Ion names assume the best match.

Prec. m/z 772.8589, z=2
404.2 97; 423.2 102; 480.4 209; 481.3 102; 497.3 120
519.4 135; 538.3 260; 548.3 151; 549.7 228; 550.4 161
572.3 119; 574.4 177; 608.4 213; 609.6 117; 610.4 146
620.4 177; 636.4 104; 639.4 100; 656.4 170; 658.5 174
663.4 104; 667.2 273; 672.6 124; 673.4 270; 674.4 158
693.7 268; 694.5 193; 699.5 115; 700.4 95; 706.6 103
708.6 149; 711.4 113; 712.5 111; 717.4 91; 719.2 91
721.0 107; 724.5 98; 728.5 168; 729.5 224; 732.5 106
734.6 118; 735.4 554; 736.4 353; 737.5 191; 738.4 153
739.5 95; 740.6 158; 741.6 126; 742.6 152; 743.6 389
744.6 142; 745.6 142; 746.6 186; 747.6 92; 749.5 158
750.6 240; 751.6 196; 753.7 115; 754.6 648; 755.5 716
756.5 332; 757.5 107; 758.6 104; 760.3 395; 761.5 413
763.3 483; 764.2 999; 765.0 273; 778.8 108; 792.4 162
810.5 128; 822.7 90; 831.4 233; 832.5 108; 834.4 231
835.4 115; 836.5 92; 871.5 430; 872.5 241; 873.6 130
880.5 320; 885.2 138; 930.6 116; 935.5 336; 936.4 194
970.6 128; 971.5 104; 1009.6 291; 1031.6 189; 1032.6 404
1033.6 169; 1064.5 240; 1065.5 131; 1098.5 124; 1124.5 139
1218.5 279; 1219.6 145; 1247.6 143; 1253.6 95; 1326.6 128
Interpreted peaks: 404.2 [y3] | 519.4 [y4] | 620.4 [y5] | 735.4 [y6] | 834.4 [y7] | 935.5 [y8] | 1064.5 [y9] | 610.4 [b5] | 711.4 [b6] | 810.5 [b7] | 792.4 [b7-H2O] | 764.2 [precursor-H2O++] | 835.4 [y7 M+1] | 936.4 [y8 M+1] | 1065.5 [y9 M+1]
Putative peptide: LGYFETVDTDTQR - probable, 90%
PTMs: none; Theoretical neutral mass: 1543.7155 Da; Precursor error: -7.9 ppm; Precursor neutral mass: 1543.703 Da; Residues whose order the peaks leave open: L1-F4, T11-R13

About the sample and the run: The digestion used trypsin. Instrument: LTQ Orbitrap Velos. Fragments were measured at unit resolution, so match them within 0.5 m/z.